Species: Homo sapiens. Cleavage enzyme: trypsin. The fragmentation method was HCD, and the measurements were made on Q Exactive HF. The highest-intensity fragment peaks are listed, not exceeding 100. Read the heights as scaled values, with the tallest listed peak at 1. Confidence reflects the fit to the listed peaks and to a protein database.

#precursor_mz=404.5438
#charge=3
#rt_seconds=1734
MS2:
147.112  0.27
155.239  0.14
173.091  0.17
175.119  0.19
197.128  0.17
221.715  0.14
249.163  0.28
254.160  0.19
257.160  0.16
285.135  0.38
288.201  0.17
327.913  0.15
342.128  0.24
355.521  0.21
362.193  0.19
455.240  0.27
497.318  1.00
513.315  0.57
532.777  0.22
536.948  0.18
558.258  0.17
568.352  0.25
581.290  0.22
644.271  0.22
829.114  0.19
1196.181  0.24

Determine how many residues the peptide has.
It has 10 residues.

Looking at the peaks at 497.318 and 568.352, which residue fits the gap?
gap=71.034; residue=alanine (A); residue mass=71.037

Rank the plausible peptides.
FHETEAPRPK
How sure: confident, 99%

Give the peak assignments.
y1 = 147.112, y4^2 = 249.163, int(PR) = 254.160, b2 = 285.135, y9^3 = 355.521, y8-H2O^2 = 455.240, y4 = 497.318, y9^2 = 532.777, y5 = 568.352, b5 = 644.271